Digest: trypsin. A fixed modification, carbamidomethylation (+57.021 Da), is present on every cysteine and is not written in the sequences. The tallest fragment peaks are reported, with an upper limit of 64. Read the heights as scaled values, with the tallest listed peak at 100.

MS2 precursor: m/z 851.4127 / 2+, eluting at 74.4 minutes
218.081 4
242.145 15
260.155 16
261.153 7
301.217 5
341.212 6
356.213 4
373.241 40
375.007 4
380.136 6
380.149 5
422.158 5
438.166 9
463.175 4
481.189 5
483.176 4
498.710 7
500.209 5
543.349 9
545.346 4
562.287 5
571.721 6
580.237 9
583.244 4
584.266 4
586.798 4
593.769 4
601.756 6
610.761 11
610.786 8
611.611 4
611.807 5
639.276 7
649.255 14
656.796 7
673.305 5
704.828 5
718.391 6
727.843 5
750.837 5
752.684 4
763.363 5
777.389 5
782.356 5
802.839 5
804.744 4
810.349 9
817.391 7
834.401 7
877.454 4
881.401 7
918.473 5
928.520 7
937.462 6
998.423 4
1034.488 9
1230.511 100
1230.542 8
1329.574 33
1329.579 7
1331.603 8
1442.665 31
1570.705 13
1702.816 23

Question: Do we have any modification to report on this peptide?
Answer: None.

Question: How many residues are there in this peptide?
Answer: Peptide length = 15 residues.

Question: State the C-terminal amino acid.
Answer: Residue: leucine or isoleucine (L/I).

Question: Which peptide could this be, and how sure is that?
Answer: GCNLHDLADYAVIQI
Certainty: 0.99
Also possible: none

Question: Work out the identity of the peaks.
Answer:
260.155	y2
356.213	y3-NH3
373.241	y3
498.710	b9++
543.349	y5
571.721	b10-NH3++
580.237	b10++
782.356	a7
810.349	b7
1230.511	b11
1329.579	b12
1442.665	b13
1570.705	b14